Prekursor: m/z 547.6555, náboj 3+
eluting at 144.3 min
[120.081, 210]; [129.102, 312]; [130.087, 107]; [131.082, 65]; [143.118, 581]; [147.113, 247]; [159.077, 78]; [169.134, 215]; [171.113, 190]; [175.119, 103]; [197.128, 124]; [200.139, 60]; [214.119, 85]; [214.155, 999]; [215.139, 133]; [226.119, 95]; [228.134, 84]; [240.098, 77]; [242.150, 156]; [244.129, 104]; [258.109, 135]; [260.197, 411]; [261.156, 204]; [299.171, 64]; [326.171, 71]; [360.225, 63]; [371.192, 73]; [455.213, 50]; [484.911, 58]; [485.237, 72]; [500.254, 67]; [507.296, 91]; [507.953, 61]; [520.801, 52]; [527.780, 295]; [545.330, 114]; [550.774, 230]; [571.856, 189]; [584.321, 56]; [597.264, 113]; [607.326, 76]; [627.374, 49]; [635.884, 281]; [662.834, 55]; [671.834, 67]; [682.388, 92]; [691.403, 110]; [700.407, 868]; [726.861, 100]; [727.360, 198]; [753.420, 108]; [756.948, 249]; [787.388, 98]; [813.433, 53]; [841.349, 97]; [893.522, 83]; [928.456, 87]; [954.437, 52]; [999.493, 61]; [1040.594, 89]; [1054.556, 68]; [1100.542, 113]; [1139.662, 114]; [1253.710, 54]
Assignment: (cam)-ALEQGLRPIVFVNK (prob. 0.80)
Labelled peaks:
[120.081, 210] <imm(F)>; [129.102, 312] <y1-H2O>; [130.087, 107] <y1-NH3>; [131.082, 65] <y2 2+>; [143.118, 581] <internal-GL-CO>; [147.113, 247] <y1>; [159.077, 78] <?>; [169.134, 215] <?>; [171.113, 190] <internal-GL>; [175.119, 103] <?>; [197.128, 124] <?>; [200.139, 60] <?>; [214.119, 85] <internal-VN>; [214.155, 999] <a2>; [215.139, 133] <?>; [226.119, 95] <?>; [228.134, 84] <?>; [240.098, 77] <internal-EQ-H2O>; [242.150, 156] <b2>; [244.129, 104] <y2-NH3>; [258.109, 135] <internal-EQ>; [260.197, 411] <?>; [261.156, 204] <y2>; [299.171, 64] <internal-QGL>; [326.171, 71] <?>; [360.225, 63] <y3>; [371.192, 73] <b3>; [455.213, 50] <?>; [484.911, 58] <?>; [485.237, 72] <?>; [500.254, 67] <?>; [507.296, 91] <y4>; [507.953, 61] <?>; [520.801, 52] <?>; [527.780, 295] <?>; [545.330, 114] <?>; [550.774, 230] <?>; [571.856, 189] <y10 2+>; [584.321, 56] <?>; [597.264, 113] <?>; [607.326, 76] <?>; [627.374, 49] <y11-NH3 2+>; [635.884, 281] <y11 2+>; [662.834, 55] <?>; [671.834, 67] <?>; [682.388, 92] <b12-NH3 2+>; [691.403, 110] <y12-H2O 2+>; [700.407, 868] <y12 2+>; [726.861, 100] <?>; [727.360, 198] <?>; [753.420, 108] <?>; [756.948, 249] <y13 2+>; [787.388, 98] <?>; [813.433, 53] <?>; [841.349, 97] <?>; [893.522, 83] <?>; [928.456, 87] <?>; [954.437, 52] <?>; [999.493, 61] <?>; [1040.594, 89] <?>; [1054.556, 68] <?>; [1100.542, 113] <?>; [1139.662, 114] <?>; [1253.710, 54] <?>

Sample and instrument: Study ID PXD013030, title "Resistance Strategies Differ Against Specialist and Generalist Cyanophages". Recorded for this sample: organism: Synechococcus; treatment: cyanophage infection. Digestion enzyme: trypsin. The instrument in this experiment was Q Exactive; ions were fragmented by HCD.